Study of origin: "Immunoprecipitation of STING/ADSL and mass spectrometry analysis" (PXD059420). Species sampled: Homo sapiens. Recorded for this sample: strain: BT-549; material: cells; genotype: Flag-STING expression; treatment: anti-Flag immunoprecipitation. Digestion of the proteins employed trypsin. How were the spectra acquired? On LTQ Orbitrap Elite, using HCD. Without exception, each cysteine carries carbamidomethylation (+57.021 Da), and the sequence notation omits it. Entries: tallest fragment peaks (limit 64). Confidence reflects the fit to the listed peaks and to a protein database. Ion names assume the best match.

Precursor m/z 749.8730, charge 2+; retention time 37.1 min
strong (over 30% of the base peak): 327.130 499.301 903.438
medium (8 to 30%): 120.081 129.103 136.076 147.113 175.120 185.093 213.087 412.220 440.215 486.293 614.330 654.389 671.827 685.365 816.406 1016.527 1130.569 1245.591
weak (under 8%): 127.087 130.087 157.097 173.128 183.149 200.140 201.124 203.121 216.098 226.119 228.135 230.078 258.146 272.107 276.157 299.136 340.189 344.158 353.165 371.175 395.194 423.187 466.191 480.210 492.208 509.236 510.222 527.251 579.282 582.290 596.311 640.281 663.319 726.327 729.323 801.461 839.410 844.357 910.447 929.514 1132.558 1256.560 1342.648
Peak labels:
129.103	a2
157.097	b2
173.128	internal LS-CO
175.120	y1
185.093	internal PD-CO
200.140	internal NL-CO
201.124	internal LS
213.087	internal PD
228.135	internal NL
230.078	internal DN
327.130	internal PDN
440.215	internal PDNL
466.191	b5-NH3
499.301	y4
527.251	internal PDNLS
579.282	b6-NH3
596.311	b6
614.330	y5
663.319	y12-NH3++
671.827	y12++
685.365	y6
816.406	y7
903.438	y8
1016.527	y9
1130.569	y10
1245.591	y11
1342.648	y12
Call: GVPDNLSMADPNIR
Assignment confidence: 0.99
Mods: none | Molecular formula: C62H103N19O22S | Precursor error: +4.6 ppm | Matched intensity: 70% | Bond coverage: 10 of 13 | From protein: Stimulator of interferon genes protein (STING1, Q86WV6) | Protein positions: 207-220 | Protein's organism: Homo sapiens | Residues whose order the peaks leave open: G1-V2, P11-I13